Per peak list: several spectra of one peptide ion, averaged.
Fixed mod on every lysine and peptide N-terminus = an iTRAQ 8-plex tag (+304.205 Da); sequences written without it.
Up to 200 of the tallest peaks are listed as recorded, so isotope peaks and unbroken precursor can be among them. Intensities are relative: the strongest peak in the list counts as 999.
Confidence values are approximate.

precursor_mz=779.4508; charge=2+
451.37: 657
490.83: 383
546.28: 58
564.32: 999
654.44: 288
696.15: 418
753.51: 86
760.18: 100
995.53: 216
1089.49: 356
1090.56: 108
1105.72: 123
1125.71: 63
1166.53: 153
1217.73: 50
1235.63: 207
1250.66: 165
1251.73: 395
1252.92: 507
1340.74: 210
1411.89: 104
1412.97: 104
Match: SGDELTSLK (strong)
Modified residues: only the fixed ones
Monoisotopic mass: 1556.8871 Da
Matched intensity: 40%
Bonds covered: 2 of 8
Residues the ladder does not order: G2-L8
Interpreted peaks: 451.37 [y(1) +K], 1166.53 [y(8)], 1089.49 [b(8)-H2O], 564.32 [b(3) or y(2)], 1090.56 [b(8)-H2O isotope]

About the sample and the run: organism=Arabidopsis thaliana. Fragmented by CID. Expect fragment mass errors of up to 0.5 m/z.